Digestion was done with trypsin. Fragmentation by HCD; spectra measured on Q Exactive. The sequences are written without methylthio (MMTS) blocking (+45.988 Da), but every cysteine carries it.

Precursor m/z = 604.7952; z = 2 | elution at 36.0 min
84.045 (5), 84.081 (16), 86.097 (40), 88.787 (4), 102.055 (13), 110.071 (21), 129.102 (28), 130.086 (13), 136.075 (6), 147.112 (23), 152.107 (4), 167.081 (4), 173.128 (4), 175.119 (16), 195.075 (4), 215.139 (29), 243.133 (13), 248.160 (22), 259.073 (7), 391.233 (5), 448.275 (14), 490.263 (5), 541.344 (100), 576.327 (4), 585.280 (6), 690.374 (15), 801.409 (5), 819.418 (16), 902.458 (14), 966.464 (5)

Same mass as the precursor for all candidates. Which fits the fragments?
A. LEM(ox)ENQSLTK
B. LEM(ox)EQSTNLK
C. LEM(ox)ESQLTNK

LEM(ox)ENQSLTK, choice A. The counts of b and y ions that match are 7 for A, 5 for B and 5 for C.

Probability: 99%
Marked peaks: 147.112 (y1), 248.160 (y2), 448.275 (y4), 576.327 (y5), 690.374 (y6), 819.418 (y7), 243.133 (b2), 129.102 (y1-H2O), 130.086 (y1-NH3), 801.409 (y7-H2O), 902.458 (y8-CH4SO), 215.139 (a2), 84.045 (immonium E-H2O), 84.081 (immonium K-NH3), 86.097 (immonium L/I), 102.055 (immonium E)